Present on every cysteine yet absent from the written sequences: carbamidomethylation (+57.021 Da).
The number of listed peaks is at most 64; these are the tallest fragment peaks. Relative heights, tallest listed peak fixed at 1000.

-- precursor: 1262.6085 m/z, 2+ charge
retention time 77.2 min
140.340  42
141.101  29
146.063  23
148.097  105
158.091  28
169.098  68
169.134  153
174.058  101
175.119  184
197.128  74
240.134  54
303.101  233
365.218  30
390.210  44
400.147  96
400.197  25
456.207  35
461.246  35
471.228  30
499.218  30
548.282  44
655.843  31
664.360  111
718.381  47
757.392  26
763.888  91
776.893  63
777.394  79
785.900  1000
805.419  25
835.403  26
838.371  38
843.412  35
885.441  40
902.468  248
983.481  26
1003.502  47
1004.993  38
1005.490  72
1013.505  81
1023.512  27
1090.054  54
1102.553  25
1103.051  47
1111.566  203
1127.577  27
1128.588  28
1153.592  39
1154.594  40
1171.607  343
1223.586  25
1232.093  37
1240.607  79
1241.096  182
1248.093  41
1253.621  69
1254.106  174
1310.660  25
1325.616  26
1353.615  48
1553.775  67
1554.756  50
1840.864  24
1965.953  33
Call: [+42.0106]-MEPVPAATDGGERPATPSGLSASQR (prob. 99%)
Modified residues: acetylation on the N-terminus
Precursor mass error: +0.0 ppm
Explained intensity: 83%
Neutral mass: 2523.202 Da
Stretches of unproven order: P5-T8, G11-E12, P14-A15, G19-L20, S23-Q24
Marked peaks:
175.119 → y1
390.210 → y3
461.246 → y4
548.282 → y5
718.381 → y7
805.419 → y8
902.468 → y9
1003.502 → y10
1171.607 → y12
664.360 → y13++
757.392 → y15++
785.900 → y16++
843.412 → y17++
1013.505 → y21++
1111.566 → y23++
174.058 → b1
303.101 → b2
400.147 → b3
499.218 → b4
1353.615 → b13
158.091 → y1-NH3
885.441 → y9-NH3
1153.592 → y12-H2O
1154.594 → y12-NH3
1310.660 → y13-NH3
655.843 → y13-NH3++
1553.775 → y16-NH3
776.893 → y16-H2O++
777.394 → y16-NH3++
1840.864 → y19-NH3
1004.993 → y21-NH3++
1102.553 → y23-H2O++
1103.051 → y23-NH3++
146.063 → a1
471.228 → a4
1325.616 → a13
1253.621 → precursor-H2O++
1254.106 → precursor-NH3++
141.101 → internal-PA-CO
169.098 → internal-PA
169.134 → internal-PV-CO
197.128 → internal-PV
240.134 → internal-PAA
365.218 → internal-PVPA
400.197 → internal-GGER
456.207 → internal-PAATD
1005.490 → y21-NH3++ iso1

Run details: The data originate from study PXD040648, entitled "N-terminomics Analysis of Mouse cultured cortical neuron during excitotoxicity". The sample comes from Mus musculus. The sample: strain: C57BL/6; material: primary cortical neurons (embryonic, 7 days in vitro); medium: neurobasal medium with B27; extract: N-terminal peptide enrichment (TAILS); fraction: fraction 1. Proteins were subjected to digestion with trypsin. The spectra come from LTQ Orbitrap, and fragmentation was by HCD.